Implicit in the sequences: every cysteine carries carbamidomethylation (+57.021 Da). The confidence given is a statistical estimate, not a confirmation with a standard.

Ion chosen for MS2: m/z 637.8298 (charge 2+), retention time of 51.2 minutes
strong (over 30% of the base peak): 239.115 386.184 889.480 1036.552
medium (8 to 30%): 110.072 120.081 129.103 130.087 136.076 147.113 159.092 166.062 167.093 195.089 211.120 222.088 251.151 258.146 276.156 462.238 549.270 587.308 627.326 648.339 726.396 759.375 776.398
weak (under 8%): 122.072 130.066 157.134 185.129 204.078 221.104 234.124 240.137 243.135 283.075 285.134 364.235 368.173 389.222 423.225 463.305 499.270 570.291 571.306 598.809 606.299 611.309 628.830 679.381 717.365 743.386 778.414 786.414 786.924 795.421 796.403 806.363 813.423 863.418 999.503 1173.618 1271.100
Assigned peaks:
* 147.113 = y1 +K
* 276.156 = y2 +E
* 462.238 = y3 +W
* 549.270 = y4 +S
* 648.339 = y5 +V
* 776.398 = y6 +Q
* 889.480 = y7 +L
* 1036.552 = y8 +F
* 1173.618 = y9 +H
* 587.308 = y9^2
* 239.115 = b2 +TH
* 386.184 = b3 +F
* 499.270 = b4 +L
* 627.326 = b5 +Q
* 726.396 = b6 +V
* 813.423 = b7 +S
* 999.503 = b8 +W
* 129.103 = y1-H2O
* 130.087 = y1-NH3
* 258.146 = y2-H2O
* 759.375 = y6-NH3
* 221.104 = b2-H2O
* 368.173 = b3-H2O
* 795.421 = b7-H2O
* 796.403 = b7-NH3
* 211.120 = a2
* 628.830 = parent-H2O^2
* 285.134 = int. HF
* 389.222 = int. FLQ
* 110.072 = immonium H
* 120.081 = immonium F
* 159.092 = immonium W
Best hit: THFLQVSWEK, 0.99
Mods: none
Chemical formula: C60H87N15O16
Theoretical neutral mass: 1273.6455 Da
Mass error: -0.4 ppm
Backbone bonds with an ion: 9 of 9
Species: Homo sapiens
Residues whose order the peaks leave open: none

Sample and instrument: Organism(s): Homo sapiens. The fragmentation method was HCD.